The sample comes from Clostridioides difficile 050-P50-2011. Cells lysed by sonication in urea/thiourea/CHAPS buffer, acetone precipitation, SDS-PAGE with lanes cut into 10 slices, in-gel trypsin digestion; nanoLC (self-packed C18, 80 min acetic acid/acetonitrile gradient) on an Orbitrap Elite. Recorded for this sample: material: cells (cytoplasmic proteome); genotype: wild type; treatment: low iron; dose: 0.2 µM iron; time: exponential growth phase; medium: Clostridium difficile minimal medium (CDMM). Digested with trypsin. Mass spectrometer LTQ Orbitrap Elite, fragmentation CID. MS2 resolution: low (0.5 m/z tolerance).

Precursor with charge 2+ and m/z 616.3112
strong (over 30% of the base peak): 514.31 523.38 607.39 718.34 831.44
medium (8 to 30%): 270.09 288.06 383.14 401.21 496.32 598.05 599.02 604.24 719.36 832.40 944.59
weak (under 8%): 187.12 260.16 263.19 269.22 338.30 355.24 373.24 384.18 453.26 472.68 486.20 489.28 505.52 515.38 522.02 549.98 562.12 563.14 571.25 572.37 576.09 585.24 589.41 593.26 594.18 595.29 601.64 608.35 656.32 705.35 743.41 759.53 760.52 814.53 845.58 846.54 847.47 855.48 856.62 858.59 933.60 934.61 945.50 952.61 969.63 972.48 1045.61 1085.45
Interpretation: DATILNDDNIK [high, 99%]
PTMs: none; Elemental formula: C51H86N14O21; Calculated monoisotopic mass: 1230.6092 Da; Matched intensity: 74%; Bonds covered: 8 of 10; Neutral mass: 1230.608 Da
Fragment matches: b2 (187.12) | b3-H2O (270.09) | b3 (288.06) | a4 (373.24) | b4-H2O (383.14) | b4 (401.21) | y4 (489.28) | b5-H2O (496.32) | b5 (514.31) | b5 iso1 (515.38) | y9^2+ (523.38) | y5 (604.24) | parent-H2O^2+ (607.39) | y6 (718.34) | y6 iso1 (719.36) | b7 (743.41) | y7 (831.44) | y7 iso1 (832.40) | y8 (944.59) | y8 iso1 (945.50) | b9 (972.48) | y9 (1045.61) | b10 (1085.45)